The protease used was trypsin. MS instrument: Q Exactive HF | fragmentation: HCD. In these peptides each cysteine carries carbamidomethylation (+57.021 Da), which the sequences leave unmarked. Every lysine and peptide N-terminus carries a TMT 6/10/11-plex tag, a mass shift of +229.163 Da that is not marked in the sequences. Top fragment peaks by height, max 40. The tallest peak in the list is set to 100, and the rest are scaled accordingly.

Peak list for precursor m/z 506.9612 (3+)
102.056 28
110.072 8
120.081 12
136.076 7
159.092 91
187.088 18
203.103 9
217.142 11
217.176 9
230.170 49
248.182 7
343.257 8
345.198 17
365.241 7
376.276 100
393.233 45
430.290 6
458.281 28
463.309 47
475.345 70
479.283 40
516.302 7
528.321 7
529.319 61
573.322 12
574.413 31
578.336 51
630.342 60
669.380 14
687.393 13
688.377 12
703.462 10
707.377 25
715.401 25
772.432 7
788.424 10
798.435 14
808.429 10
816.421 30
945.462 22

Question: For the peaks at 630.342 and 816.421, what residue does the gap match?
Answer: The residue mass of tryptophan (W) is 186.079, which matches the gap of 186.079.

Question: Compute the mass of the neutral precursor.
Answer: Mass (neutral) 1517.862 Da, computed as (m/z − 1.00728) × 3.

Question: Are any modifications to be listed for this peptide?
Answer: No, nothing to report.

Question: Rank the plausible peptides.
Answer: AAGSGGWEVVK, near certain, 99%

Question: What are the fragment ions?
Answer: 102.056 is imm E; 159.092 is imm W; 230.170 is intact tag; 376.276 is y1; 475.345 is y2; 516.302 is b4; 573.322 is b5; 574.413 is y3; 630.342 is b6; 703.462 is y4; 788.424 is a7; 816.421 is b7; 945.462 is b8

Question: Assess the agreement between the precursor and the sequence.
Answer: Error +0.7 ppm vs. calculated m/z 506.9609.